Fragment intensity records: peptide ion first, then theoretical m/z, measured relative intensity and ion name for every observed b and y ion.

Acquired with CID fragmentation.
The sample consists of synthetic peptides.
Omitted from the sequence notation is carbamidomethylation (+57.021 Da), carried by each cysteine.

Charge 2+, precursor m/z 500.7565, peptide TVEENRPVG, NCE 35
	201.123  32 <b2>
	272.160  11 <y3>
	330.166  6 <b3>
	400.698  15 <y7^2>
	413.706  4 <b7^2>
	428.262  6 <y4>
	450.233  5 <y8^2>
	459.209  12 <b4>
	463.241  32 <b8^2>
	542.305  11 <y5>
	573.251  2 <b5>
	671.347  17 <y6>
	729.353  12 <b6>
	800.390  100 <y7>

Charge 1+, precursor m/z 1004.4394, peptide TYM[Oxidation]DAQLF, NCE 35
	407.229  1 <y3>
	412.154  2 <b3>
	527.181  5 <b4>
	598.218  11 <b5>
	726.276  34 <b6>
	740.328  9 <y6>
	839.360  100 <b7>

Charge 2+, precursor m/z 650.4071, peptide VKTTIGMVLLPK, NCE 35
	228.171  19 <b2>
	244.166  20 <y2>
	329.218  6 <b3>
	357.250  16 <y3>
	430.266  3 <b4>
	470.334  8 <y4>
	472.286  6 <b9^2>
	536.825  5 <y10^2>
	543.350  23 <b5>
	569.402  9 <y5>
	577.354  3 <b11^2>
	600.372  17 <b6>
	700.443  8 <y6>
	731.412  5 <b7>
	757.464  70 <y7>
	830.480  8 <b8>
	870.548  16 <y8>
	943.565  19 <b9>
	971.596  33 <y9>
	1056.649  48 <b10>
	1072.643  100 <y10>
	1153.701  2 <b11>

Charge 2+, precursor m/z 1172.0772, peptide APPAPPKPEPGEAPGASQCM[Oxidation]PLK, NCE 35
	588.281  4 <y11^2>
	879.406  4 <y7>
	885.483  19 <b9>
	1003.987  100 <y19^2>
	1088.032  41 <y21^2>
	1099.024  7 <b22^2>
	1104.518  22 <y10>
	1136.559  15 <y22^2>
	1239.637  19 <b13>
	1458.672  15 <y14>
	1684.767  19 <y16>
	1986.905  4 <b20>

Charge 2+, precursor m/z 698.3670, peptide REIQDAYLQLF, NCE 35
	279.170  27 <y2>
	286.151  1 <b2>
	321.664  1 <b5^2>
	357.182  1 <b6^2>
	399.235  4 <b3>
	407.229  12 <y3>
	438.714  5 <b7^2>
	495.256  18 <b8^2>
	520.313  16 <y4>
	527.294  7 <b4>
	559.285  32 <b9^2>
	615.828  100 <b10^2>
	642.321  23 <b5>
	683.376  11 <y5>
	713.358  16 <b6>
	754.413  2 <y6>
	869.440  2 <y7>
	876.421  42 <b7>
	989.505  30 <b8>
	997.499  1 <y8>
	1117.564  52 <b9>
	1230.648  2 <b10>

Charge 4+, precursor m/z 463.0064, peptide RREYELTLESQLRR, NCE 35
	157.108  8 <b2^2>
	166.114  2 <y2^2>
	175.119  17 <y1>
	202.443  2 <b4^3>
	221.630  9 <b3^2>
	222.656  3 <y3^2>
	245.458  1 <b5^3>
	263.484  1 <y6^3>
	283.152  2 <b6^3>
	286.685  3 <y4^2>
	301.179  2 <y7^3>
	303.161  6 <b4^2>
	313.210  6 <b2>
	330.201  100 <y5^2>
	331.220  8 <y2>
	334.861  3 <y8^3>
	354.529  5 <b8^3>
	367.683  28 <b5^2>
	372.556  12 <y9^3>
	394.722  24 <y6^2>
	397.544  4 <b9^3>
	415.570  7 <y10^3>
	424.225  13 <b6^2>
	426.554  5 <b10^3>
	442.252  8 <b3>
	444.304  40 <y3>
	451.264  64 <y7^2>
	469.241  1 <b11^3>
	469.925  2 <y11^3>
	474.749  20 <b7^2>
	501.788  34 <y8^2>
	506.935  11 <b12^3>
	512.939  4 <y12^3>
	531.291  29 <b8^2>
	558.330  54 <y9^2>
	558.969  33 <b13^3>
	564.972  57 <y13^3>
	572.363  35 <y4>
	595.812  52 <b9^2>
	605.315  7 <b4>
	622.852  9 <y10^2>
	639.328  7 <b10^2>
	659.395  3 <y5>
	703.357  9 <b11^2>
	704.383  21 <y11^2>
	734.358  1 <b5>
	759.899  6 <b12^2>
	768.904  7 <y12^2>
	788.437  2 <y6>